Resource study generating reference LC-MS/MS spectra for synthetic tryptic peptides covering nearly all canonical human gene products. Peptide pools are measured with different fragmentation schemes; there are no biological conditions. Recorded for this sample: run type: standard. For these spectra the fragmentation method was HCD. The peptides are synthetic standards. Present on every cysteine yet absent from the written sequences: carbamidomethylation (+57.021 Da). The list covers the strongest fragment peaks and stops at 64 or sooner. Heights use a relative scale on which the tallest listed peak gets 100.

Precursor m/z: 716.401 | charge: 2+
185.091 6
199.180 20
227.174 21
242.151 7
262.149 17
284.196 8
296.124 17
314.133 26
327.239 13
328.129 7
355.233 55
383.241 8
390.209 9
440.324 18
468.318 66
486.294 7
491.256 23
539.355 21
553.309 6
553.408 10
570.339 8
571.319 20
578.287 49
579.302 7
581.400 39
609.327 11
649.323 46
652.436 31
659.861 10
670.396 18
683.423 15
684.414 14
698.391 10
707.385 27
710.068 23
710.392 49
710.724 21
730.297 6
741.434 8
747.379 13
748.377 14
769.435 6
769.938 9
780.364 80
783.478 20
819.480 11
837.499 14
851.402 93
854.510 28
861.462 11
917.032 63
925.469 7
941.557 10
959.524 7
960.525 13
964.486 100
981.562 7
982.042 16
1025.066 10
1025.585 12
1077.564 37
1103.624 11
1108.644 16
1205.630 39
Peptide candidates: {"ILGAILAMASTQSR": 0.99}
Calculated mass: 1430.7915 Da | Explained intensity: 59% | Bonds covered: 12 of 13 | Residues whose order the peaks leave open: S13-R14
Annotation:
185.091 6 ?
199.180 20 a2
227.174 21 b2
242.151 7 int LGA
262.149 17 y2
284.196 8 b3
296.124 17 ?
314.133 26 ?
327.239 13 a4
328.129 7 ?
355.233 55 b4
383.241 8 ?
390.209 9 y3
440.324 18 a5
468.318 66 b5
486.294 7 ?
491.256 23 y4
539.355 21 ?
553.309 6 ?
553.408 10 a6
570.339 8 ?
571.319 20 ?
578.287 49 y5
579.302 7 ?
581.400 39 b6
609.327 11 ?
649.323 46 y6
652.436 31 b7
659.861 10 y13(2+)
670.396 18 ?
683.423 15 ?
684.414 14 ?
698.391 10 ?
707.385 27 ?
710.068 23 ?
710.392 49 ?
710.724 21 ?
730.297 6 ?
741.434 8 ?
747.379 13 ?
748.377 14 ?
769.435 6 ?
769.938 9 ?
780.364 80 y7
783.478 20 b8
819.480 11 ?
837.499 14 ?
851.402 93 y8
854.510 28 b9
861.462 11 ?
917.032 63 ?
925.469 7 ?
941.557 10 ?
959.524 7 ?
960.525 13 ?
964.486 100 y9
981.562 7 ?
982.042 16 ?
1025.066 10 ?
1025.585 12 ?
1077.564 37 y10
1103.624 11 ?
1108.644 16 ?
1205.630 39 y12